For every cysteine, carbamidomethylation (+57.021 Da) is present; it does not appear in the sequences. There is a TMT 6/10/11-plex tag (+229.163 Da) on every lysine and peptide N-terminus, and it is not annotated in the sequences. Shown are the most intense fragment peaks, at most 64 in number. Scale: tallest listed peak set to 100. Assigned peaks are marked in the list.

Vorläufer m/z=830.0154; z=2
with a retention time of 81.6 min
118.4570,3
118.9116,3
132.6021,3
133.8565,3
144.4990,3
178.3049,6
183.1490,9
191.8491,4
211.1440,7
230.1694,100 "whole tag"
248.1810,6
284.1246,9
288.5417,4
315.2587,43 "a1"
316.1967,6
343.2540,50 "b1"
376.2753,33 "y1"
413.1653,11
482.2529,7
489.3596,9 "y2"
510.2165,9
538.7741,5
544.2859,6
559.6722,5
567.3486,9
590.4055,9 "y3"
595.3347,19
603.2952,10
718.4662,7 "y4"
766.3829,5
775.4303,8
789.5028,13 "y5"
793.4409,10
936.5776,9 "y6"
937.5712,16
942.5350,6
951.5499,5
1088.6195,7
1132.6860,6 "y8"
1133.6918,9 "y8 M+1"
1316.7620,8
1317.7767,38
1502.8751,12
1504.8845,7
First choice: LPSPVFAQTLK
Confidence: 99%
Error: -0.6 ppm
Share of listed intensity explained: 51%
Species: Mus musculus
Measured neutral mass: 1658.016 Da

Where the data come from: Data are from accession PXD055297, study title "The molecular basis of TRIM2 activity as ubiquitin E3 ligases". The study's record names Homo sapiens and Mus musculus. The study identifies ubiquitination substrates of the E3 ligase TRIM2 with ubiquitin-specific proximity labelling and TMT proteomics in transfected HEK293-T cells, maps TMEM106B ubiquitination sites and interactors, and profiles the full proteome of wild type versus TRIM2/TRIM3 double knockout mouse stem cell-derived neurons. The sample: method: TMT isobaric labelling, high pH reversed-phase fractionation, nanoLC-MS/MS DDA; fraction: fraction 7. The proteins underwent trypsin digestion. Fragmentation was carried out by HCD.